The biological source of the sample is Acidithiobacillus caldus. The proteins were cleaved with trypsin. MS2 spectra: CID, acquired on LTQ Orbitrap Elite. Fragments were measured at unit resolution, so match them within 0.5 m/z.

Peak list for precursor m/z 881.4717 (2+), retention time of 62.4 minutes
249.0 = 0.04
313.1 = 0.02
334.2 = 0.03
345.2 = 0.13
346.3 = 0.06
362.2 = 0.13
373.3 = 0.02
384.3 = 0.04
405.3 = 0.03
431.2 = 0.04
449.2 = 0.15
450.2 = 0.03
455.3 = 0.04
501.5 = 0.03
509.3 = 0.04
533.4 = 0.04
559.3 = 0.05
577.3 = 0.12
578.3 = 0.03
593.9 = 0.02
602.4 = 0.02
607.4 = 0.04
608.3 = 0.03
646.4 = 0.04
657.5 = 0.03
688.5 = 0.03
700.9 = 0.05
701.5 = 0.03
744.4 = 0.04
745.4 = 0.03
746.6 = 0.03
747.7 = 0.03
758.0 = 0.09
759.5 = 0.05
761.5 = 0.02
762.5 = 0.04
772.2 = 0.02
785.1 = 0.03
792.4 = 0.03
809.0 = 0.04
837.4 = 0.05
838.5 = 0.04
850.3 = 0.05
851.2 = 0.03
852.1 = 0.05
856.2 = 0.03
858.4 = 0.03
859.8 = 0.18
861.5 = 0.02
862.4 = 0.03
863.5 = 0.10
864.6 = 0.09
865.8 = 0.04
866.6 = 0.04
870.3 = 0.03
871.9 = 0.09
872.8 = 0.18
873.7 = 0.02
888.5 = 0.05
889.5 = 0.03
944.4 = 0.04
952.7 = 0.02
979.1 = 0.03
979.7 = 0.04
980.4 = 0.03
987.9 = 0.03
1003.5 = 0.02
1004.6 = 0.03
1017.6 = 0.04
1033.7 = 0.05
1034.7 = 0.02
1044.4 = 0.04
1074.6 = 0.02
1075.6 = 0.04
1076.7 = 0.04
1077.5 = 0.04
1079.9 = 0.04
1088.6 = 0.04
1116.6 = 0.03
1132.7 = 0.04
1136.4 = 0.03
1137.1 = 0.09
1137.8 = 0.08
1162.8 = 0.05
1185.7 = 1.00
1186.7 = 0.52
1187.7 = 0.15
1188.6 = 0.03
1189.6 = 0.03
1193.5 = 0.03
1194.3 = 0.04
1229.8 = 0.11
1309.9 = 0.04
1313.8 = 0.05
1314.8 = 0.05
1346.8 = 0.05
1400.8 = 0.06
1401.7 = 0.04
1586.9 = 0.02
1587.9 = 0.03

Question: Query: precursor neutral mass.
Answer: 1760.929 Da, i.e. (m/z − 1.00728) × 2.

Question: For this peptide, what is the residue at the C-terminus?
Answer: R, that is, arginine.

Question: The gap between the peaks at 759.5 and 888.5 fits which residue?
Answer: With a residue mass of 129.0, glutamate (E) matches the gap of 129.0.

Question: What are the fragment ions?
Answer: 405.3 -> y3+ | 533.4 -> y4+ | 759.5 -> y6+ | 888.5 -> y7+ | 1017.6 -> y8+ | 1185.7 -> y10+ | 1313.8 -> y11+ | 1400.8 -> y12+ | 249.0 -> b2+ | 362.2 -> b3+ | 449.2 -> b4+ | 577.3 -> b5+ | 1003.5 -> b9+ | 1116.6 -> b10+ | 1229.8 -> b11+ | 1587.9 -> b14+ | 345.2 -> b3-NH3+ | 431.2 -> b4-H2O+ | 559.3 -> b5-H2O+ | 334.2 -> a3+ | 872.8 -> precursor-H2O++ | 450.2 -> b4+ iso1 | 578.3 -> b5+ iso1 | 889.5 -> y7+ iso1 | 1186.7 -> y10+ iso1 | 1314.8 -> y11+ iso1 | 1401.7 -> y12+ iso1

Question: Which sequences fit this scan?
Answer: (pyro)-QHISKPAEELLQMVR (confidence 99%)

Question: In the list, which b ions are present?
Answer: b2, b3, b4, b5, b9, b10, b11 and b14.

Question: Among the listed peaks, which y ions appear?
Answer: y3, y4, y6, y7, y8, y10, y11 and y12.